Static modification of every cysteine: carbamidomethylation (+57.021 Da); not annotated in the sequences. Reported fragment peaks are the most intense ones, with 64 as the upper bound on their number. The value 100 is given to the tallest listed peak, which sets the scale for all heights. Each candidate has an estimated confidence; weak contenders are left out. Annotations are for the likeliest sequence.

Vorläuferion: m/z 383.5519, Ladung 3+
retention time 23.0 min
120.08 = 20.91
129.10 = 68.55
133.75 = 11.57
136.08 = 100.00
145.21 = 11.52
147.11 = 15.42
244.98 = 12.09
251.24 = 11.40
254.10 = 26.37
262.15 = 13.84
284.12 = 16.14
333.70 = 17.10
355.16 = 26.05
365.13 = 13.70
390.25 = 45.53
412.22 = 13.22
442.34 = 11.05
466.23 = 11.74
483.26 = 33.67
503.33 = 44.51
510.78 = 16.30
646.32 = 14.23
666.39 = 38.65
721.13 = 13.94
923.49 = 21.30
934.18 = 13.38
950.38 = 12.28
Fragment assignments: y1 147.11; y3 390.25; y4 503.33; y5 666.39; y5++ 333.70; y8 923.49; y9++ 510.78; b4 412.22; b5 483.26; b6 646.32; y1-H2O 129.10; b5-NH3 466.23; int(PDA) 284.12; int(PDAA) 355.16; Imm-Y 136.08
Interpretation: KPDAAYLSRK (secure, 99%)
PTMs: none; Formula: C51H85N15O15; Monoisotopic mass: 1147.6350 Da; Precursor mass error: -0.9 ppm; Explained intensity: 74%; Bonds covered: 7 of 9; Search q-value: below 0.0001; Protein: Ribosome production factor 2 homolog (LOC113498256, A0A7E5W055); Protein positions: 57-66; Species: Trichoplusia ni; Neutral mass: 1147.634 Da; Order taken from the database: D3-A4, S8-R9

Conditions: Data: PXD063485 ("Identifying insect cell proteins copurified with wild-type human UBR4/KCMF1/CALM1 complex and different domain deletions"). Origin (species): Trichoplusia ni. Experimental condition: strain: High Five cells; material: purified recombinant human UBR4/KCMF1/CALM1 complex with copurified insect proteins; extract: HisTrap affinity and size-exclusion purification. Enzyme: trypsin. Peptides were fragmented with HCD and the spectra were recorded on Orbitrap Exploris 480.